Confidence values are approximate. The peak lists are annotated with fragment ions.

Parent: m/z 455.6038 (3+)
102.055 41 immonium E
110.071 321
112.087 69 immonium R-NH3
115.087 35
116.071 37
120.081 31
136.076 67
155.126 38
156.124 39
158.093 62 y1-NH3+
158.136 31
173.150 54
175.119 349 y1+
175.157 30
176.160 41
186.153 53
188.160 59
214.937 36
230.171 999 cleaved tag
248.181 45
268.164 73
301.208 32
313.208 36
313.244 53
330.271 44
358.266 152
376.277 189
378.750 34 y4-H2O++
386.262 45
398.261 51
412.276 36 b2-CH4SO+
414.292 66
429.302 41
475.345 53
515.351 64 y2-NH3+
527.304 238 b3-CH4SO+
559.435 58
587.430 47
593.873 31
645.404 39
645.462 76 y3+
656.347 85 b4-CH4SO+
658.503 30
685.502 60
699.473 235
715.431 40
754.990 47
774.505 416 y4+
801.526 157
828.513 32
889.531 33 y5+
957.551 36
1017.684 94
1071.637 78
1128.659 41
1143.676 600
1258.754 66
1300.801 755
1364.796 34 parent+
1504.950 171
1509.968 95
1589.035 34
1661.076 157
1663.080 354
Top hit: [TMT6plex]-M[Oxidation]VDELK[TMT6plex]R
ID confidence: strong
Formula: C53[13C]8H107N13[15N]2O17S
Calculated mass: 1363.7899 Da
Precursor mass error: -0.3 ppm
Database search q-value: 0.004
Organism: Homo sapiens

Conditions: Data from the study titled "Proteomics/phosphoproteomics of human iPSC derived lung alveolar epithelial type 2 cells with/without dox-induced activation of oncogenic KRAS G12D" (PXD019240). The sample was taken from Homo sapiens. Recorded for this sample: strain: iPSC line with NKX2-1 GFP and SFTPC tdTomato reporters; material: iPSC-derived alveolar epithelial type 2 cells; genotype: doxycycline-inducible KRAS G12D in AAVS1; extract: whole proteome; tmt mix: doxycycline vs vehicle. The proteins had been digested by trypsin. For these measurements the instrument was Q Exactive HF-X. Fragment peaks have been charge-reduced to 1+ wherever their charge could be determined.